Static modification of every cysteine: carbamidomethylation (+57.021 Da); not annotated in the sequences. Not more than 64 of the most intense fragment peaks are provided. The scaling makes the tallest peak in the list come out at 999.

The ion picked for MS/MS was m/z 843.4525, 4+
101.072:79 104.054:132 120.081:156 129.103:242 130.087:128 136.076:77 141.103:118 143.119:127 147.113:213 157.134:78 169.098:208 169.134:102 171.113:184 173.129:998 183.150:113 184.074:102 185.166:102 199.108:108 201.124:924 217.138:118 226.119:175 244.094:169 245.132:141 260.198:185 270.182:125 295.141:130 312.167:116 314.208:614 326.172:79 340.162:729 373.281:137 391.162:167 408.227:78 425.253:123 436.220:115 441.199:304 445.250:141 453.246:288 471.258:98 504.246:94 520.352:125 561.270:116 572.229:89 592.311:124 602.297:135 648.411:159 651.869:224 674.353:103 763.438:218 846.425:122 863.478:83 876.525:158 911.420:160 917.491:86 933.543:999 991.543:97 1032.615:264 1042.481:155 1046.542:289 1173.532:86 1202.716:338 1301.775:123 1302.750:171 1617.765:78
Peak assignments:
imm Q: 101.07
imm M: 104.05
imm F: 120.08
y1-18: 129.10
y1-17: 130.09
PA-28 internal: 141.10
GL-28 internal: 143.12
y1: 147.11
PA internal: 169.10
GL internal: 171.11
a2: 173.13
b2: 201.12
LM-28 internal: 217.14
PAG internal: 226.12
DQ internal: 244.09
LM internal: 245.13
y2: 260.20
IVG internal: 270.18
b3: 314.21
VEP internal: 326.17
PAGN internal: 340.16
y3: 373.28
DQF internal: 391.16
PIDD internal: 441.20
b4: 445.25
PAGNI internal: 453.25
IDQF internal: 504.25
y4: 520.35
y5: 648.41
y6: 763.44
y7: 876.53
b9: 917.49
y8: 933.54
y19-18^2: 991.54
y9: 1032.62
b10: 1046.54
y11: 1202.72
y12: 1301.78
b15: 1617.77
Best candidate: TVLMMGGKVEPIDDMPAGNIVGLVGIDQFLLK
Certainty: 99%
Competing matches: none close
Modified residues: none; Theoretical neutral mass: 3369.7750 Da; Bonds covered: 17 of 31; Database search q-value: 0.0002; Source protein: Elongation factor 2 (cot-3, Q96X45); Protein's organism: Neurospora crassa; Order taken from the database: T1-V2, M5-V9, P11-M15, P16-I20, G22-L23

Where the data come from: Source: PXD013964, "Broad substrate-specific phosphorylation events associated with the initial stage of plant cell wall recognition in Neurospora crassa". Source species: Neurospora crassa. Sample details: strain: FGSC 2489; genotype: wild type; medium: Vogel's salts, pre-grown on 2% sucrose; treatment: cellobiose; dose: 0.5%; time: 2 minute. enzyme=trypsin. Acquired on Q Exactive.